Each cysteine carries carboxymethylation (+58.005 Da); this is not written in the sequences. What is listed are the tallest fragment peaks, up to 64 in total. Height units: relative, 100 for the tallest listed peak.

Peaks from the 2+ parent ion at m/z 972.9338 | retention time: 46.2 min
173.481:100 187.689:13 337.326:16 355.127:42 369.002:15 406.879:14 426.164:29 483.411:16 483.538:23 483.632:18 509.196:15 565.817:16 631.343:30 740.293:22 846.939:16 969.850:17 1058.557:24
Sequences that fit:
1. [Gln->pyro-Glu]-QQDAANEM[Oxidation]ADQIDQLQK 0.90
Mods: cyclisation to pyroglutamate on the N-terminus and oxidation on M8
From protein: MYH6_7 (MEDL_36678, A0A8S3SV11)
Location: 1236-1252
Measured neutral mass: 1943.853 Da
Order not shown by the fragments: Q1-D3, A5-E7, A9-I12, D13-K17
What each peak is: 355.127 b3, 426.164 b4, 631.343 y5, 740.293 b7, 1058.557 y9

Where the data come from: The biological source of the sample is Mytilus edulis. Digestion was done with trypsin. The peptides were measured on Orbitrap Fusion.